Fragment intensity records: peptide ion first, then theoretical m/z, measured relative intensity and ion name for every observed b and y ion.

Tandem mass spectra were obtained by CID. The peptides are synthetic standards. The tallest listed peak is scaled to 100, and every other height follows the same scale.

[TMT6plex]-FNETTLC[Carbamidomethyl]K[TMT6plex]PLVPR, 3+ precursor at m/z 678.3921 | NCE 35
'272.1717','13' y2;
'371.2401','4' y3;
'377.2386','7' b1;
'469.8211','5' y6++;
'484.3242','3' y4;
'491.2816','10' b2;
'549.8364','8' y7++;
'581.3770','44' y5;
'606.3784','13' y8++;
'620.3242','27' b3;
'656.9023','17' y9++;
'707.4261','40' y10++;
'721.3718','10' b4;
'726.8997','71' b8++;
'771.9474','11' y11++;
'775.4261','7' b9++;
'822.4195','20' b5;
'828.9689','36' y12++;
'831.9681','56' b10++;
'881.5023','65' b11++;
'930.0287','21' b12++;
'935.5035','8' b6;
'938.6348','100' y6;
'1095.5342','5' b7;
'1098.6655','8' y7;
'1211.7495','3' y8;
'1312.7972','2' y9

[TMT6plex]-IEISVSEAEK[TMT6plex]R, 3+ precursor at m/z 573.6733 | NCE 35
'175.1190','9' y1;
'266.6920','100' y2++;
'331.2133','2' y3++;
'343.2543','15' b1;
'366.7319','65' y4++;
'431.2532','4' y5++;
'472.2969','42' b2;
'474.7692','7' y6++;
'524.3034','7' y7++;
'532.3768','10' y2;
'585.3809','18' b3;
'624.3615','48' y9++;
'661.4194','3' y3;
'672.4130','37' b4;
'688.8828','42' y10++;
'732.4565','7' y4;
'771.4814','20' b5;
'772.9504','72' b10++;
'858.5134','12' b6;
'861.4991','3' y5;
'948.5312','7' y6;
'987.5560','24' b7;
'1047.5996','2' y7;
'1058.5931','5' b8;
'1134.6316','5' y8;
'1187.6357','23' b9

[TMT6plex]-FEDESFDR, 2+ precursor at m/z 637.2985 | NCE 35
'290.1459','1' y2;
'377.2386','5' b1;
'437.2143','2' y3;
'506.2812','16' b2;
'524.2463','38' y4;
'621.3082','100' b3;
'653.2889','69' y5;
'750.3508','33' b4;
'768.3159','13' y6;
'837.3828','11' b5;
'897.3585','8' y7;
'984.4512','9' b6;
'1099.4781','62' b7

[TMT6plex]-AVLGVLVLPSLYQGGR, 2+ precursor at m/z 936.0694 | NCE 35
'301.2073','1' b1;
'400.2757','2' b2;
'877.4526','100' y8;
'881.6022','68' b7;
'990.5367','57' y9;
'994.6862','57' b8;
'1089.6051','49' y10;
'1091.7390','1' b9;
'1202.6892','62' y11;
'1301.7576','15' y12;
'1358.7791','51' y13;
'1454.9185','2' b12;
'1471.8632','34' y14;
'1570.9315','15' y15;
'1582.9769','1' b13;
'1697.0199','1' b15

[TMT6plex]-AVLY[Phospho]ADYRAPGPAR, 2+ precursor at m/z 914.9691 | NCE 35
'301.2073','6' b1;
'343.2088','1' y3;
'400.2757','14' b2;
'497.2831','16' y5;
'513.3598','8' b3;
'568.3202','14' y6;
'715.3575','2' b10++;
'724.4213','3' y7;
'756.3895','8' b4;
'764.8690','4' y13++;
'827.4266','17' b5;
'887.4846','89' y8;
'942.4535','100' b6;
'1002.5115','5' y9;
'1073.5487','5' y10;
'1105.5168','3' b7;
'1261.6179','10' b8;
'1316.5784','6' y11;
'1332.6550','16' b9;
'1429.7079','7' b10;
'1486.7292','1' b11;
'1528.7308','3' y13;
'1654.8192','3' b13

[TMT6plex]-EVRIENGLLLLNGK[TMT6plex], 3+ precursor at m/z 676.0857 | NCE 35
'359.2128','5' b1;
'376.2757','18' y1;
'428.7581','10' b5++;
'433.2972','26' y2;
'443.7998','5' y6++;
'458.2812','100' b2;
'485.7796','5' b6++;
'514.2903','10' b7++;
'547.3401','56' y3;
'570.8323','31' b8++;
'585.8740','18' y9++;
'627.3744','62' b9++;
'650.3953','3' y10++;
'660.4242','62' y4;
'683.9164','49' b10++;
'727.4664','5' b4;
'740.4584','41' b11++;
'773.5082','15' y5;
'784.9879','21' y12++;
'797.4799','31' b12++;
'825.9907','10' b13++;
'834.5221','15' y13++;
'886.5923','8' y6;
'1140.6575','5' b8;
'1253.7415','5' b9;
'1366.8256','5' b10

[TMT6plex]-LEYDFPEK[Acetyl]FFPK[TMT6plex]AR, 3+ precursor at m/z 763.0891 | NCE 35
'246.1561','1' y2;
'343.2543','11' b1;
'350.7370','9' y4++;
'424.2712','7' y5++;
'472.2969','23' b2;
'582.8582','77' y7++;
'603.4139','3' y3;
'635.3602','7' b3;
'647.3318','11' b8++;
'695.9059','61' y9++;
'700.4667','44' y4;
'720.8661','1' b9++;
'750.3871','95' b4;
'769.4401','100' y10++;
'826.9536','10' y11++;
'847.5352','25' y5;
'897.4556','41' b5;
'908.4852','32' y12++;
'973.0065','31' y13++;
'994.5083','26' b6;
'1021.5556','8' b12++;
'1057.0741','11' b13++;
'1123.5509','19' b7;
'1164.7091','8' y7;
'1293.6565','11' b8;
'1390.8044','9' y9;
'1440.7249','3' b9;
'1537.8728','2' y10;
'1587.7932','2' b10

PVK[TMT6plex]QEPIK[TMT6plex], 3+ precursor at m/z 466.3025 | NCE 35
'197.1284','3' b2;
'277.6968','6' b3++;
'293.7099','15' y3++;
'341.7261','10' b4++;
'358.2312','1' y4++;
'376.2757','10' y1;
'406.2474','100' b5++;
'422.2605','2' y5++;
'454.7738','7' b6++;
'489.3598','4' y2;
'511.3158','2' b7++;
'554.3864','7' b3;
'586.4125','81' y3;
'600.8895','20' y6++;
'715.4551','4' y4;
'811.4875','5' b5

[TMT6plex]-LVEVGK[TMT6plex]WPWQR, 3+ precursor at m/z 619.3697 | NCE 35
'175.1190','3' y1;
'303.1775','3' y2;
'343.2543','23' b1;
'442.3227','16' b2;
'489.2568','2' y3;
'542.8602','100' b6++;
'565.3270','8' y6++;
'571.3653','64' b3;
'586.3096','38' y4;
'593.8378','20' y7++;
'635.8998','68' b7++;
'643.3720','57' y8++;
'670.4337','15' b4;
'684.4262','8' b8++;
'707.8933','29' y9++;
'727.4551','4' b5;
'757.4275','76' y10++;
'772.3889','20' y5;
'777.4659','48' b9++;
'841.4952','89' b10++;
'1084.7130','4' b6;
'1129.6469','3' y6;
'1186.6683','4' y7;
'1270.7924','2' b7;
'1285.7367','1' y8

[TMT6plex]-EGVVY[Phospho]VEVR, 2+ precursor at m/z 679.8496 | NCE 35
'274.1874','60' y2;
'359.2128','23' b1;
'403.2299','4' y3;
'416.2343','13' b2;
'472.2361','1' y7++;
'502.2984','4' y4;
'515.3027','23' b3;
'614.3711','25' b4;
'745.3280','10' y5;
'844.3964','19' y6;
'857.4008','20' b5;
'943.4648','9' y7;
'956.4692','17' b6;
'1000.4863','37' y8;
'1085.5117','100' b7;
'1184.5802','25' b8

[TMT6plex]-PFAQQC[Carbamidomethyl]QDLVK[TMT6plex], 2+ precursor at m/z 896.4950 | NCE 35
'376.2757','100' y1;
'416.2605','2' y5++;
'474.2914','8' b2;
'475.3441','28' y2;
'496.2758','4' y6++;
'545.3285','14' b3;
'560.3051','4' y7++;
'588.4282','56' y3;
'624.3344','4' y8++;
'659.8530','2' y9++;
'673.3871','18' b4;
'703.4551','13' y4;
'733.3871','5' y10++;
'801.4457','11' b5;
'831.5137','29' y5;
'961.4763','6' b6;
'991.5444','22' y6;
'1089.5349','6' b7;
'1119.6029','13' y7;
'1204.5618','36' b8;
'1247.6615','8' y8;
'1317.6459','13' b9;
'1318.6986','6' y9;
'1416.7144','25' b10